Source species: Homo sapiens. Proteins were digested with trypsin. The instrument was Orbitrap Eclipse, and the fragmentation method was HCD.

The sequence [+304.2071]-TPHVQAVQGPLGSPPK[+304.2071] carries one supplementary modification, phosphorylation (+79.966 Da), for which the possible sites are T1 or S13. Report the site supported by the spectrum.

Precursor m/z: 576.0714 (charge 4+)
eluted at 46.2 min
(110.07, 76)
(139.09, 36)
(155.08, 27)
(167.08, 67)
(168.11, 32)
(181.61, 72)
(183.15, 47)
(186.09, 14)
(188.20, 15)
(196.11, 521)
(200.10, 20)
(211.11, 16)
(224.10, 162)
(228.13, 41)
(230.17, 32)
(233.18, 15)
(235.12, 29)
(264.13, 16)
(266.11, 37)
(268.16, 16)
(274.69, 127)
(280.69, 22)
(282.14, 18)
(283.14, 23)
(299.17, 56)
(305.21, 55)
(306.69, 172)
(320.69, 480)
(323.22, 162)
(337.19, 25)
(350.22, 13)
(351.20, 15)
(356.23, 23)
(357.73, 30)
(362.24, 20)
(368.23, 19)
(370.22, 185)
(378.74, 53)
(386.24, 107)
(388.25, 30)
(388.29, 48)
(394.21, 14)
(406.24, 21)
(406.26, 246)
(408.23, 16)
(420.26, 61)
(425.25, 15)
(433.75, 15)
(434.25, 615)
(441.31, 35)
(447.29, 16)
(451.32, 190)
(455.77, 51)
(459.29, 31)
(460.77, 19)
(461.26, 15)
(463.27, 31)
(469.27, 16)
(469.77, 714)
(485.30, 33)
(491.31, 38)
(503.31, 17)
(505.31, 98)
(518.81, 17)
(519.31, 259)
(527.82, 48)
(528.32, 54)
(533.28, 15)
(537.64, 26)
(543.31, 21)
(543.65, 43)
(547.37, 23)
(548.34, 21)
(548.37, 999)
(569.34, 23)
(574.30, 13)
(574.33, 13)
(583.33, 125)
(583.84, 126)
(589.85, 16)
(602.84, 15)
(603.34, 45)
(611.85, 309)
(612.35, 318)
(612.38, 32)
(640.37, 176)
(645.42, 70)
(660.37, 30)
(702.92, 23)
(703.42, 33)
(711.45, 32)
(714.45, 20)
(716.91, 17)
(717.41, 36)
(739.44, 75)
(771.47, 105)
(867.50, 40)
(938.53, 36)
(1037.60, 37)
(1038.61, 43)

Ion evidence (b(3)^2 at 320.69, b(5)^2 at 434.25 and b(6)^2 at 469.77) fits S13, not T1. S13 is the modified position, so the peptide reads [+304.2071]-TPHVQAVQGPLGS[+79.9663]PPK[+304.2071].

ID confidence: confident
Matched peaks: 451.32 y(1) +K[+304.2071], 548.37 y(2) +P, 274.69 y(2)^2, 645.42 y(3) +P, 323.22 y(3)^2, 406.26 b(1) +[+304.2071]-T, 503.31 b(2) +P, 640.37 b(3) +H, 320.69 b(3)^2, 739.44 b(4) +V, 370.22 b(4)^2, 867.50 b(5) +Q, 434.25 b(5)^2, 938.53 b(6) +A, 469.77 b(6)^2, 1037.60 b(7) +V, 519.31 b(7)^2, 583.33 b(8)^2 +Q, 611.85 b(9)^2 +G, 660.37 b(10)^2 +P, 716.91 b(11)^2 +L, 714.45 y(4)-H3PO4, 357.73 y(4)-H3PO4^2, 771.47 y(5)-H3PO4, 386.24 y(5)-H3PO4^2, 491.31 y(7)-H3PO4^2, 485.30 b(2)-H2O, 425.25 b(5)-H2O^2, 460.77 b(6)-H2O^2, 461.26 b(6)-NH3^2, 574.33 b(8)-H2O^2, 602.84 b(9)-H2O^2, 603.34 b(9)-NH3^2, 612.38 a(3), 711.45 a(4), 155.08 int. GP, 186.09 int. QG, 200.10 int. QA, 228.13 int. VQ, 235.12 int. PH, 268.16 int. GPL, 283.14 int. QGP, 299.17 int. VQA, 533.28 int. PHVQA, 110.07 imm. H, 305.21 tag ion, 583.84 b(8)^2 isotope, 612.35 b(9)^2 isotope, 1038.61 b(7) isotope